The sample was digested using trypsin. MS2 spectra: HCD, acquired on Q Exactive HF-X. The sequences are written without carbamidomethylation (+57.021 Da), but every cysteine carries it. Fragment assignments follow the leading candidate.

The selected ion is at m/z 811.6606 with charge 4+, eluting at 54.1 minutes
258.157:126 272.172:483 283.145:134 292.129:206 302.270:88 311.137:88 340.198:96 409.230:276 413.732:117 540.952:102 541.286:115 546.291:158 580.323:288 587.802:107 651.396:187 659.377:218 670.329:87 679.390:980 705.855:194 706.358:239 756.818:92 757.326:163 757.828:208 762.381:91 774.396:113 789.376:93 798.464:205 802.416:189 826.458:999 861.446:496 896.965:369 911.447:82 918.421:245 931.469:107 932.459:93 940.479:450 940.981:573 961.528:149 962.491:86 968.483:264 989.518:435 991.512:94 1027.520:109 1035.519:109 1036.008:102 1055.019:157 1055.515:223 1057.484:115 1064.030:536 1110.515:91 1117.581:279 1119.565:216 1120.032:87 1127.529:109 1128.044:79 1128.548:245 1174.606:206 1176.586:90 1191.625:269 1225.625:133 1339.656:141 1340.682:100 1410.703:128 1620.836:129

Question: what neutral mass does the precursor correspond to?
That works out to 3242.613 Da: (m/z − 1.00728) × 4.

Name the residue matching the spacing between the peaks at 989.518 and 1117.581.
The residue matching the gap of 128.063 is glutamine (Q), residue mass 128.059.

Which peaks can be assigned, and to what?
b2 258.157
y2 272.172
int. FY-CO 283.145
int. YQ 292.129
int. FY 311.137
b7 2+ 340.198
y3 409.230
b8 2+ 413.732
y15 3+ 540.952
y9 2+ 541.286
y4 546.291
b6 580.323
b11 2+ 587.802
a7 651.396
y5 659.377
y12 2+ 670.329
b7 679.390
y13 2+ 705.855
y13 2+ 13C 706.358
y6 774.396
a8 798.464
y15-NH3 2+ 802.416
b8 826.458
y16 2+ 861.446
y17 2+ 896.965
y26 3+ 931.469
y18 2+ 940.479
y18 2+ 13C 940.981
a9 961.528
y8 968.483
b9 989.518
y19 2+ 1035.519
y20-H2O 2+ 1055.019
y20-NH3 2+ 1055.515
y20 2+ 1064.030
b10 1117.581
y21 2+ 1128.044
b11 1174.606
y11 1225.625
y12 1339.656
b26-H2O 2+ 1340.682
y13 1410.703
y15 1620.836

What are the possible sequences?
- RTPPAGVFYQGW[+3.9949]SATPIANGSLGHDIHHPR	0.90